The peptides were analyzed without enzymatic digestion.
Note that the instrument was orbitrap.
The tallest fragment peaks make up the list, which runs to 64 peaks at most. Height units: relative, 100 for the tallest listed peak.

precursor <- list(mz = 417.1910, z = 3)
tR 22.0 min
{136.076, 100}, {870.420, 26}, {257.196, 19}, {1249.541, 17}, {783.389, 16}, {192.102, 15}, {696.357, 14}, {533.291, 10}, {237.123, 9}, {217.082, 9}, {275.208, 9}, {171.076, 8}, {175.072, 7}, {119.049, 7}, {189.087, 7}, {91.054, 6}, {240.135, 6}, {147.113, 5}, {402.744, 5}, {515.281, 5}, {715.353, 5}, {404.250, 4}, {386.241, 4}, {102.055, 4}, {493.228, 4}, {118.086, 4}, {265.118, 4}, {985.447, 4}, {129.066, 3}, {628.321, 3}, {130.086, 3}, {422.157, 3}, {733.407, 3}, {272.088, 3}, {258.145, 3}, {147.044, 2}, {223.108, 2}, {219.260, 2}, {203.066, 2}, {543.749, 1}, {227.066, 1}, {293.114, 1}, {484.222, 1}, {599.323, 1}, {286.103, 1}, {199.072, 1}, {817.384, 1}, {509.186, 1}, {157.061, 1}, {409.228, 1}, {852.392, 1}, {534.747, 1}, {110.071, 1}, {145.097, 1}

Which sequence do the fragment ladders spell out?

The neutral mass of the precursor (m/z 417.1910, 3+) is 1248.551 Da.

We read the y series from the C-terminus, starting from water plus a proton (19.018):
y1 147.113: +128.095 = K
y2 275.208: +128.095 = K
y3 404.250: +129.042 = E
y4 533.291: +129.041 = E
y5 696.357: +163.066 = Y
y6 783.389: +87.032 = S
y7 870.420: +87.031 = S
y8 985.447: +115.027 = D
Remainder from the last y ion to MH+: 264.11 = perhaps T + Y (order unknown)

Combined: [264.11 Da]DSSYEEKK. These steps give only the mass of each gap.

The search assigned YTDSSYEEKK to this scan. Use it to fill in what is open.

264.11: YT, 264.111 by calculation
The whole peptide comes to 1248.551 Da, against 1248.551 measured.

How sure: confident
Annotated peaks: y1 = 147.113; y2 = 275.208; y3 = 404.250; y4 = 533.291; y5 = 696.357; y6 = 783.389; y7 = 870.420; y8 = 985.447; y8²⁺ = 493.228; y9²⁺ = 543.749; b2 = 265.118; y1-NH3 = 130.086; y2-H2O = 257.196; y3-H2O = 386.241; y4-H2O = 515.281; y4-H2O²⁺ = 258.145; y8-H2O²⁺ = 484.222; y9-H2O²⁺ = 534.747; a2 = 237.123; internal SS-H2O = 157.061; internal SS = 175.072; internal TD-CO = 189.087; internal TD-H2O = 199.072; internal DS = 203.066; internal TD = 217.082; internal YE = 293.114; internal YEE = 422.157; internal SYEE = 509.186; immonium E = 102.055; immonium Y = 136.076